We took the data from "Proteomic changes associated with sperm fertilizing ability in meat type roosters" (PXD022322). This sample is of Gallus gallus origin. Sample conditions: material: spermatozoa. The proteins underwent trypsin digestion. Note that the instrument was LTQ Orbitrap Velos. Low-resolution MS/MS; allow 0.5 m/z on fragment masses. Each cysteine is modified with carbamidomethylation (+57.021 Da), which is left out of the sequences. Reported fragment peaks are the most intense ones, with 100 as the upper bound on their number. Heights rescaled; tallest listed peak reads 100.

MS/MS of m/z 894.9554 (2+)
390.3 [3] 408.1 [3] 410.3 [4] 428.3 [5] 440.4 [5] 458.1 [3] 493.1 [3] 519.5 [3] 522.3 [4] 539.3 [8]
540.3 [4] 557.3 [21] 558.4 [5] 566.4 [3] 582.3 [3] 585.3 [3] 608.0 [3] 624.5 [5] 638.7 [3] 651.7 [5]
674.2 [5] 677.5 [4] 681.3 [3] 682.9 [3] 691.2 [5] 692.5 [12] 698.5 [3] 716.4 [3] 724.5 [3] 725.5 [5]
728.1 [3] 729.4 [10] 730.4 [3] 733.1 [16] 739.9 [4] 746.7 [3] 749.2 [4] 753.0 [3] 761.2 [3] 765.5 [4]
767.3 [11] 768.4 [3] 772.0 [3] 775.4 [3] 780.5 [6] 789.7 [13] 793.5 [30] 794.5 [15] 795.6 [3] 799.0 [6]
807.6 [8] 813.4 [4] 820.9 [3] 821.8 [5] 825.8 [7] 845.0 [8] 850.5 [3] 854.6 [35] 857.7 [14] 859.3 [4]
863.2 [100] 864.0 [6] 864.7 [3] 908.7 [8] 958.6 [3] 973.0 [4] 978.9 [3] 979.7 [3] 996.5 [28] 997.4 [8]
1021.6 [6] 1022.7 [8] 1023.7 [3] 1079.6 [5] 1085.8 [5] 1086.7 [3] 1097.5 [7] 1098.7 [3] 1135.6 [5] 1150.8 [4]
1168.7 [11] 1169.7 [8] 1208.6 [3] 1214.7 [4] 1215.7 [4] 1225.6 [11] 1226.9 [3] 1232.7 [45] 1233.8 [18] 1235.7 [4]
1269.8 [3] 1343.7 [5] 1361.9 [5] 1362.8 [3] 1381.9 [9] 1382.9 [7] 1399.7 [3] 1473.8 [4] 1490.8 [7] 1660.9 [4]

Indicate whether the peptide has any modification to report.
Yes, the peptide bears oxidation on M14.

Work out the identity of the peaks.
{"y3": 408.1, "y6": 692.5, "y7": 793.5, "y8": 908.7, "y9": 1022.7, "y10": 1135.6, "y11": 1232.7, "y13": 1490.8, "y15": 1660.9, "b4": 428.3, "b5": 557.3, "b7": 767.3, "b9": 996.5, "b10": 1097.5, "b11": 1225.6, "b13": 1381.9, "y3-H2O": 390.3, "y7-H2O": 775.4, "y11-H2O": 1214.7, "y12-H2O": 1343.7, "y13-NH3": 1473.8, "b4-H2O": 410.3, "b5-H2O": 539.3, "b8-NH3": 864.7, "b9-NH3": 979.7, "b10-H2O": 1079.6, "b11-NH3": 1208.6, "b5 M+1": 558.4, "b7 M+1": 768.4, "y7 M+1": 794.5, "b9 M+1": 997.4, "y9 M+1": 1023.7, "y11 M+1": 1233.8, "b13 M+1": 1382.9}

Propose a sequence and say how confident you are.
* KAVEEPLNDTKGVM[Oxidation]LE (0.99)

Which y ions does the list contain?
y3, y6, y7, y8, y9, y10, y11, y13 and y15.